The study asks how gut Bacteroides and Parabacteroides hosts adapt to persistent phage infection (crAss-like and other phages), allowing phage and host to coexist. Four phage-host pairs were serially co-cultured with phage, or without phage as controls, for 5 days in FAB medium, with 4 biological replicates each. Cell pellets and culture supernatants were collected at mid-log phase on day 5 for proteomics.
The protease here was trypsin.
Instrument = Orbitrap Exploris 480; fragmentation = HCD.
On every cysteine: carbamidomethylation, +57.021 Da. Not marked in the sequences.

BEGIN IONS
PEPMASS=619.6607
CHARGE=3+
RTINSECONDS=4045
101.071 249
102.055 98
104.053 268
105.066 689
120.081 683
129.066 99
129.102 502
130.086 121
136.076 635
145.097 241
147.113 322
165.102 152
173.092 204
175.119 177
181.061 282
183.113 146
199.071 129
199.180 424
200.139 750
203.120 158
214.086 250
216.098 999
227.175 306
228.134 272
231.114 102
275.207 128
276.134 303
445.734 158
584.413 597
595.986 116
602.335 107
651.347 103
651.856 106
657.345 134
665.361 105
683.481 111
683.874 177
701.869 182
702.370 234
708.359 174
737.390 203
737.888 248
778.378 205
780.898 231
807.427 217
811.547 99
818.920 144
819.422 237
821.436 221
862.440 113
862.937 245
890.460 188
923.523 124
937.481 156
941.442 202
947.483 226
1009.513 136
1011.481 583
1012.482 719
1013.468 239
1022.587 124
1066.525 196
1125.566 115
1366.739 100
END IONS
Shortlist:
  SQFQYSSAM(ox)QVPVLKK, 90%
Modified residues: oxidation on M9
Molecular formula: C83H133N21O25S
Precursor mass error: +5.4 ppm
Backbone bonds with an ion: 7 of 15
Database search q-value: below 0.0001
Source protein: Large ribosomal subunit protein uL5 (rplE, A0A3E4IQH6)
Fragment assignments: immonium Q (101.07), immonium M (104.05), immonium F (120.08), y1-H2O (129.10), y1-NH3 (130.09), immonium Y (136.08), y1 (147.11), b2-NH3 (199.07), b2 (216.10), y2 (275.21), y5 (584.41), y6 (683.48), y12++ (683.87), y7 (811.55), y14++ (821.44), y12 (1366.74)